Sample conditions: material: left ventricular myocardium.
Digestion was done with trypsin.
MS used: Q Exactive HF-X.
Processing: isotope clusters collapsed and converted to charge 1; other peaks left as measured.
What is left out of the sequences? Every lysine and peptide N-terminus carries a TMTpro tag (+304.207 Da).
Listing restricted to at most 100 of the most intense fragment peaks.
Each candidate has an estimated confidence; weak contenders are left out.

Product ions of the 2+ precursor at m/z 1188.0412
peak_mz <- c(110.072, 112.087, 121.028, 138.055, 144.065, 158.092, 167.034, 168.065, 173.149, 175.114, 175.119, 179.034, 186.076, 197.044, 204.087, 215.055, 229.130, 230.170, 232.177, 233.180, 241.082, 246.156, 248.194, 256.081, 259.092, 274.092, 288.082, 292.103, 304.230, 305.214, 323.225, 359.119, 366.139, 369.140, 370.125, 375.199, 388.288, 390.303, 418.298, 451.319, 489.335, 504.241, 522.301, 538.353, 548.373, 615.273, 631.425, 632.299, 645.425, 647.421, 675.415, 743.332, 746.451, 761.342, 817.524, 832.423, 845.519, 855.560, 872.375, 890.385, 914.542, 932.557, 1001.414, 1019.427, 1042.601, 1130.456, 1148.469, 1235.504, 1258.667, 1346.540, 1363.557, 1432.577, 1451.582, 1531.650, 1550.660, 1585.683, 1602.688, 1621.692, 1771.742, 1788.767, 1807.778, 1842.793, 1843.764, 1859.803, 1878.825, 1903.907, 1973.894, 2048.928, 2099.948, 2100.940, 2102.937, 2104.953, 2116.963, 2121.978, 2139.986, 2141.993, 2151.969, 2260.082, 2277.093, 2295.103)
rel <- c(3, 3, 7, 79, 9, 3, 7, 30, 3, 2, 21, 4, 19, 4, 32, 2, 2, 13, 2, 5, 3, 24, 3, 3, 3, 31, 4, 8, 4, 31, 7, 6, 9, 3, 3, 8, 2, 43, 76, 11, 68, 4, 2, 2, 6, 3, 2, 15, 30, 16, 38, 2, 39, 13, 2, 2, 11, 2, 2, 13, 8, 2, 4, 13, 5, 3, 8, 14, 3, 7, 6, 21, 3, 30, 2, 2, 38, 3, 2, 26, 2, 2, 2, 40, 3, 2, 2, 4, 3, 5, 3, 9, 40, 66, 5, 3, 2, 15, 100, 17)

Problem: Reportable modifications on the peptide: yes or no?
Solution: Yes. To report: phosphorylation on S6.

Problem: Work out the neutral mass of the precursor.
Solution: Neutral mass: 2374.068 Da; formula: (m/z − 1.00728) × 2.

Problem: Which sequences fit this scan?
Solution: IAWAVS[Phospho]QSEEEEQEEAR - firm

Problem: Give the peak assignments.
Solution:
immonium R-NH3: 112.087
y1-NH3: 158.092
y1: 175.119
y2-NH3: 229.130
int. EE-H2O: 241.082
y2: 246.156
int. EE: 259.092
whole tag: 305.214
y3: 375.199
a1: 390.303
b1: 418.298
b2: 489.335
y4: 504.241
y5-NH3: 615.273
y5: 632.299
a3: 647.421
b3: 675.415
y6-H2O: 743.332
b4: 746.451
y6: 761.342
a5: 817.524
b5: 845.519
y7-H2O: 872.375
y7: 890.385
b6-H3PO4: 914.542
y8-H2O: 1001.414
y8: 1019.427
b7-H3PO4: 1042.601
y9-H2O: 1130.456
y9: 1148.469
y10: 1235.504
b9-H3PO4: 1258.667
y11-NH3: 1346.540
y11: 1363.557
y12-H3PO4: 1432.577
y13-H3PO4: 1531.650
y14-H3PO4: 1602.688
y15-H3PO4: 1788.767
y16-H3PO4: 1859.803

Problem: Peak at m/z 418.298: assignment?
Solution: m/z 418.298 = b1; the first residue (I), charge 1+.